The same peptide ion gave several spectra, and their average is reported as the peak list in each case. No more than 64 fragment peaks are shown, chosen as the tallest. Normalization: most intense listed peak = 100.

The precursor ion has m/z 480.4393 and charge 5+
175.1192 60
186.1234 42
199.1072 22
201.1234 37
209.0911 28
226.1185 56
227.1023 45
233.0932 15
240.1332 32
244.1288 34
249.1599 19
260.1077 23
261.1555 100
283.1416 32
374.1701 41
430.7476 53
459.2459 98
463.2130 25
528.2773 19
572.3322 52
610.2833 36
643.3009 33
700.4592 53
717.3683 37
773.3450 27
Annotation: 261.1555 y2; 463.2130 y4; 610.2833 y5; 773.3450 y6; 528.2773 b5; 643.3009 b6; 244.1288 y2-NH3
First choice: DGNKLDLYGKVDGLHYFSDNK
P(correct): 90%
PTMs: none
Calculated mass: 2397.1601 Da
Explained intensity: 27%
Protein match: Outer membrane porin C (ompC, P06996)
Organism: Escherichia coli

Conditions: Sampled organism(s): Escherichia coli. Fragmentation was done with HCD.